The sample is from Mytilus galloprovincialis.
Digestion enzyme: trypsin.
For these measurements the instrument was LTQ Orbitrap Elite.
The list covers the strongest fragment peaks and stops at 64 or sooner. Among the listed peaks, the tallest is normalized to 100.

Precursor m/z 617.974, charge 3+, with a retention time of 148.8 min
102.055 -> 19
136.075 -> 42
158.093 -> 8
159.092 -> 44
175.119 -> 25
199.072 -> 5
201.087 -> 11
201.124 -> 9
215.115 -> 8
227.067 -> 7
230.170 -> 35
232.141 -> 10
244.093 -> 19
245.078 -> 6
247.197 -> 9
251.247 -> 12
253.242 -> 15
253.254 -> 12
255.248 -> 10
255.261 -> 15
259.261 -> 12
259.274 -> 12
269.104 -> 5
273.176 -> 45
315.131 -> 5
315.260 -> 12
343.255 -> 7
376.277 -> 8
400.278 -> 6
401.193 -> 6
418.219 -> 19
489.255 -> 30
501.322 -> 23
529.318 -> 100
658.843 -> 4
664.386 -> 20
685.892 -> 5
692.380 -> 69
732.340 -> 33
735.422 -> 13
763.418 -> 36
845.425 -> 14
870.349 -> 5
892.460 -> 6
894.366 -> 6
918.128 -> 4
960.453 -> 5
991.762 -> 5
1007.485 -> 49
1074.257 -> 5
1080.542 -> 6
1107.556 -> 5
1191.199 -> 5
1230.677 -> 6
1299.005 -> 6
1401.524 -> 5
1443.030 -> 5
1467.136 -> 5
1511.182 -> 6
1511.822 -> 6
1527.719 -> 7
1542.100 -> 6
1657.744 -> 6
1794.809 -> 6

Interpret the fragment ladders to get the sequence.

Neutral precursor mass: 1850.900 Da, from m/z 617.974 at charge 3+.

Start at 19.018 (water plus a proton) and follow the y series from the C-terminus:
y1 175.119: +156.101 = R
y2 232.141: +57.022 = G
y3 418.219: +186.078 = W
y4 489.255: +71.036 = A
y6 732.340: +243.085 = a gap that could be D + Q, or E + N, or G + W
y7 845.425: +113.085 = L/I
y8 960.453: +115.028 = D
From the last y ion to the intact peptide (MH+): 891.45 = a stretch of undetermined residues

b ions read from the N-terminal end; the starting point is a proton (1.007):
b1 343.255: +342.248 = L/I with the terminal +229.16
b2 400.278: +57.023 = G
b3 529.318: +129.040 = E
b4 692.380: +163.062 = Y
b5 763.418: +71.038 = A
b6 892.460: +129.042 = E
b7 1007.485: +115.025 = D

So far the sequence reads (tmt)-LGEYAEDL{243.085}AWGR, with masses in place of the unread parts. I and L are not distinguished.

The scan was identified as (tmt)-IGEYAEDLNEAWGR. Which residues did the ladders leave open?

The gap of 243.085 is NE, calculated 243.086.
The whole peptide comes to 1850.900 Da, against 1850.900 measured.

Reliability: secure
Fragment annotation:
102.06  immonium E
136.08  immonium Y
158.09  y1-NH3
159.09  immonium W
175.12  y1
201.09  internal AE
215.12  y2-NH3
227.07  internal ED-H2O
230.17  tag ion
232.14  y2
244.09  internal NE
245.08  internal ED
315.13  internal NEA
315.26  a1
343.26  b1
400.28  b2
401.19  y3-NH3
418.22  y3
489.26  y4
501.32  a3
529.32  b3
664.39  a4
692.38  b4
732.34  y6
735.42  a5
763.42  b5
845.43  y7
892.46  b6
960.45  y8
1007.49  b7